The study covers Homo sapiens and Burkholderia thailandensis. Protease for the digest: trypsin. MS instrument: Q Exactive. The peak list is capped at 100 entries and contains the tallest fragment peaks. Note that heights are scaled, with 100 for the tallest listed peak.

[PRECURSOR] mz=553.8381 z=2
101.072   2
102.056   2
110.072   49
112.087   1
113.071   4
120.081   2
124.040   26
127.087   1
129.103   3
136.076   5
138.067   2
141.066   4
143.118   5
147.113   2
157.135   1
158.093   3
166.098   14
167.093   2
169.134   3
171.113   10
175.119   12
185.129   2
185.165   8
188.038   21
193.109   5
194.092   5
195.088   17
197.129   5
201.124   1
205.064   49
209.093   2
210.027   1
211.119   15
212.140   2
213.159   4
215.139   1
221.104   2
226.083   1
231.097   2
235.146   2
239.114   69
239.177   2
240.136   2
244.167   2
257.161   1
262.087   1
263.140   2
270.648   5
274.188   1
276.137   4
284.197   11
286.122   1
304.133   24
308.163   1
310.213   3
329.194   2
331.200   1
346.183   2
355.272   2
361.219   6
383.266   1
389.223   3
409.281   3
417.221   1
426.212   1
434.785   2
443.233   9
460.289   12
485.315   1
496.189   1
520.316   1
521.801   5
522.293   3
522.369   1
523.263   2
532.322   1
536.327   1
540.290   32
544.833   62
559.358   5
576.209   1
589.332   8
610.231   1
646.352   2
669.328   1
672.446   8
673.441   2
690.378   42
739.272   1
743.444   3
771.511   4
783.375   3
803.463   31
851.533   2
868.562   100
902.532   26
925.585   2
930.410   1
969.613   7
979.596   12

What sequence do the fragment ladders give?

Charge 2+ and m/z 553.8381 put the neutral mass of the precursor at 1105.662 Da.

y ions: C-terminus first, starting mass water plus a proton (19.018):
y1 175.119: +156.101 = R
y 460.289: +285.170 = a gap that this step does not resolve
y 559.358: +99.069 = V
y 672.446: +113.088 = L/I
y 771.511: +99.065 = V
y 868.562: +97.051 = P
y 969.613: +101.051 = T
Interval from the last y ion to the full peptide (MH+): 137.06 = H

Reading, N- to C-terminus: HTPVLV[gap 285.170]R (unresolved stretches are given as masses). Each L may be isoleucine.

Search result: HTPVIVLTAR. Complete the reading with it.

The gap of 285.170 is LTA, calculated 285.169.
Its calculated mass is 1105.661 Da, and the precursor gives 1105.662.

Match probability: 99%
Annotated peaks: immonium H = 110.072; immonium R-NH3 = 112.087; y1-NH3 = 158.093; int. PV-CO = 169.134; y1 = 175.119; int. VI-CO = 185.165; int. PV = 197.129; a2 = 211.119; int. VI = 213.159; int. LT = 215.139; b2-H2O = 221.104; b2 = 239.114; int. PVI = 310.213; y3-H2O = 329.194; int. PVIV = 409.281; b4-H2O = 417.221; y8^2 = 434.785; y4 = 460.289; y9^2 = 485.315; int. PVIVL = 522.369; p-H2O^2 = 544.833; y5 = 559.358; y6 = 672.446; y7 = 771.511; y8-NH3 = 851.533; y8 = 868.562; y9 = 969.613